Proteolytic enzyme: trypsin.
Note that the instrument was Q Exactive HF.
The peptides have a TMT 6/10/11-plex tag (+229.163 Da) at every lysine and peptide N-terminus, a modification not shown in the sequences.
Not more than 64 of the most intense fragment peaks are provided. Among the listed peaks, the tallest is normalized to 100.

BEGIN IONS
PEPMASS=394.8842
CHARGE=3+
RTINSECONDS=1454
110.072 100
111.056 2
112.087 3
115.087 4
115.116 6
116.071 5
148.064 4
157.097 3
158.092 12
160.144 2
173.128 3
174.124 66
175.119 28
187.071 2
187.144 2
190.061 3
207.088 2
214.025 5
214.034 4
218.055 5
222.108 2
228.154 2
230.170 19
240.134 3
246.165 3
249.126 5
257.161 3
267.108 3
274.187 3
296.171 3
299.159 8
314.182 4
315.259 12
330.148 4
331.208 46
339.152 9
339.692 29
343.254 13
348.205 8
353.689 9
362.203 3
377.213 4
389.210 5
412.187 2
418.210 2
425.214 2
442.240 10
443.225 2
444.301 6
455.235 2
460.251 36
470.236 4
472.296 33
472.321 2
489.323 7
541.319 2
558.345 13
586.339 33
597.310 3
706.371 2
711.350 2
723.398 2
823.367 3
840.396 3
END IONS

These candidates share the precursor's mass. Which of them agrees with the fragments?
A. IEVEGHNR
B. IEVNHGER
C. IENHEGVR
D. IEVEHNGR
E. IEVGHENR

(C)

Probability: 0.99
Labelled peaks: 110.072 H immonium; 112.087 R-NH3 immonium; 157.097 int(GV); 158.092 y1-NH3; 175.119 y1; 187.071 int(EG); 230.170 intact tag; 257.161 y2-NH3; 267.108 int(HE); 274.187 y2; 299.159 y5 2+; 314.182 y3-NH3; 315.259 a1; 331.208 y3; 343.254 b1; 353.689 b4-NH3 2+; 362.203 b4 2+; 389.210 parent-NH3 3+; 412.187 y7-NH3 2+; 418.210 b5-NH3 2+; 442.240 y4-H2O; 443.225 y4-NH3; 444.301 a2; 455.235 b6 2+; 460.251 y4; 472.296 b2; 558.345 a3; 586.339 b3; 597.310 y5; 706.371 b4-NH3; 711.350 y6; 723.398 b4; 823.367 y7-NH3; 840.396 y7